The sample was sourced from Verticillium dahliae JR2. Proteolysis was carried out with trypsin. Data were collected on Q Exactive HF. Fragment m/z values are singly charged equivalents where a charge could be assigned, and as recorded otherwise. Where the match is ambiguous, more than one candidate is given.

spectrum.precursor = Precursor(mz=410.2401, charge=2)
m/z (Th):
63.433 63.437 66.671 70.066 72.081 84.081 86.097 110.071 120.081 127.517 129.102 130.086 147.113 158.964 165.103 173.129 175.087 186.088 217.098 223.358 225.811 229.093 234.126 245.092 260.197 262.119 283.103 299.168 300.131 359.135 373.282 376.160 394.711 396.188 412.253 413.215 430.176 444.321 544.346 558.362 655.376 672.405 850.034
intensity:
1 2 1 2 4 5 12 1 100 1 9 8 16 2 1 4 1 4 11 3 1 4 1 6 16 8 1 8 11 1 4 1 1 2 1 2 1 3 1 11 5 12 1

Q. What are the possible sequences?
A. FNNAILK
P(correct): 0.99

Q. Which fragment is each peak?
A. 84.081 immonium K-17 | 86.097 immonium L/I | 120.081 immonium F | 129.102 y1-18 | 130.086 y1-17 | 147.113 y1 | 186.088 NA internal | 229.093 NN internal | 234.126 a2 | 245.092 b2-17 | 260.197 y2 | 262.119 b2 | 300.131 NNA internal | 359.135 b3-17 | 373.282 y3 | 376.160 b3 | 412.253 NAIL internal | 413.215 NNAI internal | 430.176 b4-17 | 444.321 y4 | 558.362 y5 | 655.376 y6-17 | 672.405 y6

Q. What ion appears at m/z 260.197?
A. The m/z 260.197 peak is y2, meaning the last 2 residues (LK), charge 1+.